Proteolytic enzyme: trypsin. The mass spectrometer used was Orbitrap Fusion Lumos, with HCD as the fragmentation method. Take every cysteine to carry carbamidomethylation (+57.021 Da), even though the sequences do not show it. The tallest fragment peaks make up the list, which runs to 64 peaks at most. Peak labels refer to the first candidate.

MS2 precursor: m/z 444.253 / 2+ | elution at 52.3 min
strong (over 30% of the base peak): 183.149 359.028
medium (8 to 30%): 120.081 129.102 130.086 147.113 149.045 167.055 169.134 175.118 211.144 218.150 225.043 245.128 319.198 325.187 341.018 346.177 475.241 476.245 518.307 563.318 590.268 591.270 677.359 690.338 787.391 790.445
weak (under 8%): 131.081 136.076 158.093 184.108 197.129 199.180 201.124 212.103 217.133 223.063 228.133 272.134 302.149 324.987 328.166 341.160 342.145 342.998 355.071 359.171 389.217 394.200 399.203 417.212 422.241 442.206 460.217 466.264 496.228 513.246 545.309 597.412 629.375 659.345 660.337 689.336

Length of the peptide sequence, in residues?
A total of 8 residues.

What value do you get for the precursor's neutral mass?
Using (m/z − 1.00728) × 2, the mass is 886.491 Da.

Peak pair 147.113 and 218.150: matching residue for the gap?
They sit 71.037 apart, and that matches alanine (A) (residue mass 71.037).

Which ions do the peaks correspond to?
147.113 → y1
218.150 → y2
319.198 → y3
466.264 → y4
563.318 → y5
677.359 → y6
790.445 → y7
211.144 → b2
325.187 → b3
422.241 → b4
129.102 → y1-H2O
130.086 → y1-NH3
201.124 → y2-NH3
545.309 → y5-H2O
659.345 → y6-H2O
660.337 → y6-NH3
183.149 → a2
328.166 → int(PFT-H2O)
346.177 → int(PFT)
359.171 → int(NPF)
417.212 → int(PFTA)
460.217 → int(NPFT)
120.081 → imm(F)

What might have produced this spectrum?
PLNPFTAK
Posterior probability: 0.90

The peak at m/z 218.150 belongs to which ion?
The ion at m/z 218.150 is y2, corresponding to the last 2 residues (AK), charge 1+.